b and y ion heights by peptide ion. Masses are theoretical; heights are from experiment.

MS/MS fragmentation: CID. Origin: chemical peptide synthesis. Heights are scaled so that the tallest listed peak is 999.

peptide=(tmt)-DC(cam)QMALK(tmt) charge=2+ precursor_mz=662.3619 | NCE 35
345.20	699	b1
346.22	80	y4^2
376.28	999	y1
410.25	10	y5^2
489.36	749	y2
490.27	150	y6^2
505.23	320	b2
560.40	859	y3
633.29	669	b3
691.44	669	y4
764.33	669	b4
819.50	300	y5
835.36	979	b5
948.45	819	b6
979.53	719	y6

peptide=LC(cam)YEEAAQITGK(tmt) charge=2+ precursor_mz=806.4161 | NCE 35
274.12	12	b2
376.28	176	y1
433.30	529	y2
437.19	24	b3
459.28	12	y7^2
534.34	940	y3
566.23	35	b4
588.33	12	y9^2
647.43	540	y4
669.86	82	y10^2
695.27	71	b5
749.87	47	y11^2
766.31	235	b6
775.49	999	y5
837.34	165	b7
846.52	329	y6
917.56	188	y7
965.40	247	b8
1046.60	82	y8
1078.49	458	b9
1175.65	47	y9
1179.54	306	b10
1236.56	82	b11
1338.71	35	y10

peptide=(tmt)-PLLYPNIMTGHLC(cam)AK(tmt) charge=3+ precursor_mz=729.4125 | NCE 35
327.22	10	b1
376.28	300	y1
429.25	210	y5^2
440.31	140	b2
447.31	220	y2
457.76	110	y6^2
508.28	120	y7^2
553.39	150	b3
573.80	110	y8^2
607.34	999	y3
630.34	50	y9^2
687.37	140	y10^2
716.45	450	b4
733.91	270	b11^2
735.89	110	y11^2
790.45	210	b12^2
813.51	10	b5
817.42	210	y12^2
857.49	609	y5
870.46	150	b13^2
873.97	100	y13^2
905.98	50	b14^2
914.51	220	y6
927.55	210	b6
930.51	30	y14^2
1015.56	529	y7
1040.63	180	b7
1146.60	100	y8
1171.67	130	b8
1272.72	90	b9
1329.74	220	b10
1470.78	30	y11

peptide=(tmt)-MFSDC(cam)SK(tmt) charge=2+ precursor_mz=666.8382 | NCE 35
361.21	589	b1
376.28	210	y1
463.31	290	y2
508.28	480	b2
595.31	210	b3
623.34	40	y3
710.34	100	b4
738.37	320	y4
825.40	759	y5
870.37	200	b5
957.40	130	b6
972.47	999	y6

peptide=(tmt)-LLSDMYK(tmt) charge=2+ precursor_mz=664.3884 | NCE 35
343.25	629	b1
376.28	629	y1
436.72	20	y5^2
456.34	509	b2
493.26	10	y6^2
539.34	280	y2
543.37	280	b3
658.40	999	b4
670.38	689	y3
785.41	350	y4
789.44	220	b5
872.44	789	y5
952.50	210	b6
985.52	779	y6

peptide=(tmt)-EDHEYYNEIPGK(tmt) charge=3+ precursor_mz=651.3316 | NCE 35
265.68	20	y3^2
370.67	20	b4^2
376.28	20	y1
433.30	20	y2
452.21	30	b5^2
474.24	10	b2
530.35	749	y3
533.74	30	b6^2
590.76	80	b7^2
611.30	20	b3
643.43	30	y4
655.28	230	b8^2
711.82	999	b9^2
740.34	20	b4
903.40	20	b5
1066.47	10	b6
1422.64	10	b9

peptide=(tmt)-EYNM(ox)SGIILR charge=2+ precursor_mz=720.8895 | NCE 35
288.20	121	y2
359.21	999	b1
401.29	151	y3
514.37	91	y4
522.28	424	b2
541.79	91	y9^2
571.39	272	y5
636.32	484	b3
658.42	424	y6
783.35	242	b4
805.46	182	y7
870.39	182	b5
919.50	242	y8
927.41	394	b6
1040.49	878	b7
1082.57	666	y9
1153.58	515	b8
1266.66	605	b9

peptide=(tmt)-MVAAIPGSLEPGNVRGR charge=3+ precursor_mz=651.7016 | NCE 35
232.14	20	y2
244.16	10	y4^2
329.69	20	y6^2
361.21	110	b1
378.22	999	y7^2
442.74	20	y8^2
460.28	80	b2
487.31	10	y4
499.28	30	y9^2
531.32	110	b3
542.80	40	y10^2
571.31	30	y11^2
601.35	40	y5
602.35	400	b4
619.83	300	y12^2
658.37	20	y6
676.38	40	y13^2
711.89	90	y14^2
715.44	739	b5
747.41	210	y15^2
755.43	250	y7
796.95	270	y16^2
812.49	10	b6
861.48	60	b15^2
869.51	30	b7
884.47	40	y8
889.99	100	b16^2
956.54	40	b8
1069.63	20	b9
1198.67	150	b10
1238.66	30	y12

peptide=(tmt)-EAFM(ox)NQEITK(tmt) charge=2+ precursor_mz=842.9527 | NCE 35
359.21	666	b1
376.28	666	y1
430.25	666	b2
477.32	999	y2
577.32	666	b3
590.41	999	y3
719.45	333	y4
724.35	333	b4
961.55	333	y6
1095.50	666	b7
1208.58	666	b8
1309.63	333	b9
1326.69	333	y9

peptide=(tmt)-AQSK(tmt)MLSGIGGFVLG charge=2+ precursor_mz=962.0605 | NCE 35
301.21	10	b1
429.27	10	b2
602.86	50	b7^2
631.37	100	b8^2
687.91	210	b9^2
716.42	110	b10^2
719.41	10	y8
744.93	210	b11^2
806.44	20	y9
811.96	10	y14^2
818.47	679	b12^2
868.00	999	b13^2
873.56	290	b4
919.52	20	y10
924.54	609	b14^2
1004.60	30	b5
1117.68	60	b6
1204.71	40	b7
1261.73	20	b8
1374.82	50	b9
1431.84	10	b10

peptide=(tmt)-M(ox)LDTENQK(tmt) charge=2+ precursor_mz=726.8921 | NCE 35
374.21	60	y4^2
376.28	210	y1
377.21	110	b1
424.74	20	y5^2
490.29	80	b2
504.33	60	y2
538.79	20	y7^2
605.32	440	b3
618.38	270	y3
706.36	200	b4
747.42	70	y4
835.41	110	b5
848.47	999	y5
949.45	40	b6
963.49	150	y6
1076.58	190	y7
1077.51	180	b7

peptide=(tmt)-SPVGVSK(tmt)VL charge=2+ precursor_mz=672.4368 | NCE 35
231.17	20	y2
317.20	450	b1
513.32	140	b3
514.34	120	y8^2
557.36	689	b7^2
570.34	170	b4
588.43	80	y3
606.89	639	b8^2
675.46	60	y4
756.45	50	b6
774.53	80	y5
831.55	280	y6
930.62	50	y7
1027.67	999	y8

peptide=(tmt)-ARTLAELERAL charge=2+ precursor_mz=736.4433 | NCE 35
301.21	50	b1
359.24	280	y3
371.74	20	b5^2
401.23	20	y7^2
436.26	120	b6^2
457.31	70	b2
457.77	30	y8^2
488.28	80	y4
492.81	100	b7^2
557.33	200	b8^2
558.36	40	b3
586.34	50	y10^2
601.37	539	y5
635.38	999	b9^2
670.90	529	b10^2
671.44	889	b4
730.41	20	y6
742.48	80	b5
801.45	60	y7
871.52	490	b6
914.53	100	y8
984.60	120	b7
1015.58	200	y9
1113.65	400	b8
1171.68	20	y10